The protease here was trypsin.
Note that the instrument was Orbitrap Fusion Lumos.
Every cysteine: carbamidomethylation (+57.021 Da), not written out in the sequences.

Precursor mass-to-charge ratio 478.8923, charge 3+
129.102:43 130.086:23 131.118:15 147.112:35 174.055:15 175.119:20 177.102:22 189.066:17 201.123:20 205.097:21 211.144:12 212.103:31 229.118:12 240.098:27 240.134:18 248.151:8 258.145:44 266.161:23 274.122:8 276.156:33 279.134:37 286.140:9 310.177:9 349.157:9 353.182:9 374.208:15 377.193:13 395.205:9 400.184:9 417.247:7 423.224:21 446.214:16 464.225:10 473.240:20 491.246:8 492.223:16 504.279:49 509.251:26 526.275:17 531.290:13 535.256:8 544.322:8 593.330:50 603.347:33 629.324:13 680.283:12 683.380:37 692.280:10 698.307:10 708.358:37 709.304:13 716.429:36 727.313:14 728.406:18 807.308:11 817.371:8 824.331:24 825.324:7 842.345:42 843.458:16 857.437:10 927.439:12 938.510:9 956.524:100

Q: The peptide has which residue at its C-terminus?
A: Lysine, i.e. K.

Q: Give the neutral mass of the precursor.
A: Applying (m/z − 1.00728) × 3 yields 1433.655 Da.

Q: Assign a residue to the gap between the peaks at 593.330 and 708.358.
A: Taking the difference yields 115.028, in agreement with aspartate (D), residue mass 115.027.

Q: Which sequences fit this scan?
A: HKENW[Dioxidation]DIGFEK
Est. probability: 90%

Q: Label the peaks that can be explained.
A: 147.112 is y1 | 276.156 is y2 | 423.224 is y3 | 593.330 is y5 | 708.358 is y6 | 266.161 is b2 | 395.205 is b3 | 509.251 is b4 | 727.313 is b5 | 842.345 is b6 | 129.102 is y1-H2O | 130.086 is y1-NH3 | 258.145 is y2-H2O | 248.151 is b2-H2O | 377.193 is b3-H2O | 492.223 is b4-NH3 | 709.304 is b5-H2O | 824.331 is b6-H2O | 825.324 is b6-NH3 | 286.140 is DIG internal

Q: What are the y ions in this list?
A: y1, y2, y3, y5 and y6.